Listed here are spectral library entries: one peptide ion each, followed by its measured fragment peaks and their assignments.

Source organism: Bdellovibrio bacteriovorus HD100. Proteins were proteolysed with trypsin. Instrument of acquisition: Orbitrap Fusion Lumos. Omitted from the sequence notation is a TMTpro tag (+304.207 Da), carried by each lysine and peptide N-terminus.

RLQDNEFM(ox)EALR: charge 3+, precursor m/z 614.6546
175.118 (15%) "y1"
226.808 (2%)
226.821 (28%)
230.169 (2%)
245.896 (1%)
246.729 (1%)
271.176 (4%) "y2-NH3"
284.122 (1%)
288.201 (2%) "y2"
305.214 (2%) "cleaved tag"
323.226 (2%)
346.703 (1%)
351.733 (2%) "b3(2+)"
359.068 (1%)
359.239 (12%) "y3"
373.253 (6%)
409.245 (17%) "b4(2+)"
413.249 (5%)
418.299 (3%)
444.288 (5%)
451.319 (6%)
466.268 (2%) "b5(2+)"
470.271 (4%) "y4-H2O"
487.788 (2%)
488.285 (4%) "y4"
530.784 (8%) "b6(2+)"
564.641 (11%)
571.317 (7%) "y5-CH4SO"
590.324 (20%)
593.321 (52%) "precursor-CH4SO(3+)"
593.655 (100%) "precursor-CH4SO(3+) isotope"
604.321 (8%) "b7(2+)"
609.982 (4%)
645.844 (3%)
646.341 (3%)
656.343 (3%)
710.364 (9%)
718.385 (8%) "y6-CH4SO"
742.361 (5%) "b9(2+)"
745.520 (2%)
745.879 (5%)
746.382 (9%)
808.907 (11%)
809.411 (28%)
810.916 (16%)
812.420 (19%)
823.410 (5%)
961.469 (12%) "y8-CH4SO"
963.467 (2%)
1070.563 (2%)
1073.557 (2%)
1076.496 (2%) "y9-CH4SO"
1077.494 (2%) "y9-CH4SO isotope"
1205.559 (2%)
1317.647 (3%) "y11-CH4SO"
1578.383 (2%)
How sure: almost certain, 99%

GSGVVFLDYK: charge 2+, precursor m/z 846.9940
226.803 (3%)
226.812 (7%)
226.828 (35%)
230.170 (21%)
233.180 (5%)
243.375 (2%)
305.214 (20%) "cleaved tag"
323.226 (3%)
362.235 (14%) "b1"
376.187 (3%) "int. FLD"
388.290 (7%)
391.206 (2%)
405.800 (3%)
421.272 (4%) "a2"
449.269 (12%) "b2"
451.320 (45%) "y1"
453.247 (3%)
459.268 (3%)
460.262 (3%)
476.998 (3%)
478.297 (3%) "a3"
506.290 (20%) "b3"
527.985 (2%)
562.272 (3%)
577.363 (28%) "a4"
605.357 (65%) "b4"
613.380 (4%)
614.383 (100%) "y2"
676.431 (7%) "a5"
703.424 (4%)
704.426 (80%) "b5"
729.410 (48%) "y3"
732.417 (5%)
745.341 (4%)
823.500 (10%) "a6"
834.448 (5%)
837.988 (13%) "precursor-H2O(2+)"
842.495 (26%) "y4"
850.500 (4%)
851.494 (59%) "b6"
918.468 (5%)
924.489 (5%)
936.584 (4%) "a7"
941.483 (3%)
964.577 (27%) "b7"
989.563 (45%) "y5"
1079.606 (81%) "b8"
1088.630 (23%) "y6"
1187.690 (3%) "y7"
1190.141 (3%)
1214.674 (5%) "a9"
1242.669 (14%) "b9"
1244.723 (9%) "y8"
1288.457 (2%)
1308.699 (5%)
1331.747 (8%) "y9"
1382.735 (3%)
1388.778 (7%)
1460.817 (6%)
1463.816 (14%)
1520.837 (9%)
1531.849 (52%)
1534.860 (20%)
1537.864 (82%)
How sure: almost certain, 99%

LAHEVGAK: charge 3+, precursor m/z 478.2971
110.071 (41%) "H immonium"
201.123 (3%)
226.822 (7%)
230.170 (4%)
233.180 (2%)
239.113 (2%) "int. HE-CO"
267.108 (3%) "int. HE"
285.009 (2%)
291.706 (3%)
299.061 (7%)
299.703 (15%)
305.160 (5%)
305.214 (6%) "cleaved tag"
313.701 (60%) "b3(2+)"
355.069 (6%)
364.225 (13%)
378.222 (43%) "b4(2+)"
390.303 (4%) "a1"
413.758 (3%)
418.298 (21%) "b1"
433.271 (3%)
451.320 (20%) "y1"
456.267 (4%) "b6(2+)"
488.332 (4%)
489.335 (100%) "b2"
503.305 (1%)
504.310 (6%)
505.329 (1%) "y2-NH3"
522.357 (9%) "y2"
524.265 (1%)
564.836 (1%)
578.375 (2%)
579.378 (46%) "y3"
598.398 (6%) "a3"
626.394 (14%) "b3"
634.350 (2%)
635.351 (7%)
636.374 (2%)
639.382 (2%)
678.446 (22%) "y4"
755.435 (4%) "b4"
778.365 (4%)
781.380 (2%)
782.400 (2%)
794.396 (3%)
795.394 (30%)
797.394 (13%)
798.402 (18%)
801.409 (15%)
807.488 (5%) "y5"
823.390 (1%)
824.390 (2%)
826.399 (3%)
829.400 (1%)
854.511 (1%) "b5"
911.525 (1%) "b6"
1110.604 (1%)
How sure: almost certain, 99%

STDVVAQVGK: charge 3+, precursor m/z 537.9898
200.103 (9%) "int. AQ"
200.139 (1%)
211.108 (1%)
226.814 (3%)
226.830 (2%)
230.170 (3%)
233.180 (2%)
254.674 (2%) "y2(2+)"
299.062 (2%)
299.171 (2%) "int. VAQ"
301.059 (3%)
304.665 (1%)
305.214 (3%) "cleaved tag"
354.198 (8%)
359.233 (6%)
388.289 (1%)
392.246 (3%) "b1"
403.732 (11%)
417.034 (1%)
439.252 (2%)
451.320 (10%) "y1"
493.294 (2%) "b2"
507.340 (4%)
508.341 (75%) "y2"
561.329 (1%)
606.408 (1%)
607.319 (3%)
607.409 (28%) "y3"
608.321 (70%) "b3"
660.398 (1%)
679.396 (6%) "a4"
706.389 (5%)
707.389 (100%) "b4"
717.456 (1%) "y4-H2O"
718.442 (8%) "y4-NH3"
735.467 (5%) "y4"
771.465 (3%)
778.461 (3%) "a5"
805.458 (1%)
806.454 (30%) "b5"
877.495 (18%) "b6"
894.520 (1%)
1005.556 (4%) "b7"
How sure: almost certain, 99%

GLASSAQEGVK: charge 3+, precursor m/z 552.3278
200.102 (3%)
226.812 (6%)
226.828 (12%)
230.170 (3%)
232.176 (5%)
233.180 (8%)
239.094 (1%)
241.081 (3%)
258.108 (1%)
273.682 (5%)
305.214 (7%) "cleaved tag"
308.193 (3%)
342.703 (9%)
351.709 (3%)
355.069 (3%)
362.237 (2%) "b1"
364.224 (2%)
387.227 (4%)
388.288 (3%)
406.262 (3%)
423.753 (2%) "y5-H2O(2+)"
434.256 (17%)
434.291 (2%) "y1-NH3"
447.324 (2%) "a2"
450.317 (2%)
451.319 (52%) "y1"
475.320 (15%) "b2"
522.357 (7%)
546.356 (13%) "b3"
550.387 (5%) "y2"
581.324 (8%)
607.408 (20%) "y3"
615.377 (6%) "b4-H2O"
633.389 (10%) "b4"
652.361 (8%)
669.425 (9%)
670.430 (10%)
671.375 (3%)
702.409 (17%) "b5-H2O"
718.440 (3%) "y4-H2O"
720.420 (14%) "b5"
736.451 (9%) "y4"
773.449 (3%) "b6-H2O"
791.458 (11%) "b6"
798.466 (3%)
799.470 (7%)
829.474 (1%)
840.506 (1%)
847.480 (4%) "y5-NH3"
864.515 (1%) "y5"
870.499 (2%)
871.504 (7%)
925.515 (5%)
941.540 (19%)
942.540 (86%)
943.413 (7%)
943.540 (100%)
946.548 (10%)
947.552 (24%)
1105.583 (2%) "b9"
1645.588 (1%)
How sure: almost certain, 99%